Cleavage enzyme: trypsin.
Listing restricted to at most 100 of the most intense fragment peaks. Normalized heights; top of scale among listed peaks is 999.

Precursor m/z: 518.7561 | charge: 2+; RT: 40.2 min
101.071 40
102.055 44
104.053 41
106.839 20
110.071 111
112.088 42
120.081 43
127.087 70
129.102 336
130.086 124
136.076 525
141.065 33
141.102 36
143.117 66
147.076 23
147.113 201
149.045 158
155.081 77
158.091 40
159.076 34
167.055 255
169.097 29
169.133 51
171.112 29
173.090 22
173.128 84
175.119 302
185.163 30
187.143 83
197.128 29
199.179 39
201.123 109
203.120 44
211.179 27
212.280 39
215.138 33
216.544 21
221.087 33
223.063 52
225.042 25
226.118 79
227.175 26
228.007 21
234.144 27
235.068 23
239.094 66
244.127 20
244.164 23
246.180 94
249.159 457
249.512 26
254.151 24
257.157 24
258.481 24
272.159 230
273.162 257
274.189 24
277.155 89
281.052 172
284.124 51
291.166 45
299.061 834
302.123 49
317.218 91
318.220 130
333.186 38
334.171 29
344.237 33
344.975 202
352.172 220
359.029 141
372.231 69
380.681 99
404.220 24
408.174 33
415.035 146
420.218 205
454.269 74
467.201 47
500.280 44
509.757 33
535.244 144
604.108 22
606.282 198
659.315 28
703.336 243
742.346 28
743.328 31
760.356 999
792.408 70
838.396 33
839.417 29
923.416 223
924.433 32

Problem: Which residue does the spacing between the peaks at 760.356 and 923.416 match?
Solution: Taking the difference yields 163.060, in agreement with tyrosine (Y), residue mass 163.063.

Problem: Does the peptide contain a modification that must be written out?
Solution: None.

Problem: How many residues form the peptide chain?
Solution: 10 residues long.

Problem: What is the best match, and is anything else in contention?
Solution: IYGPADSASR
Probability: 0.99

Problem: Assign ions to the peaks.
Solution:
112.088 → R-NH3 immonium
136.076 → Y immonium
158.091 → y1-NH3
175.119 → y1
226.118 → internal GPA
249.159 → a2
277.155 → b2
284.124 → internal PAD
333.186 → y3
334.171 → b3
352.172 → y7^2+
380.681 → y8^2+
420.218 → y4
509.757 → precursor-H2O^2+
535.244 → y5
606.282 → y6
703.336 → y7
742.346 → y8-H2O
743.328 → y8-NH3
760.356 → y8
923.416 → y9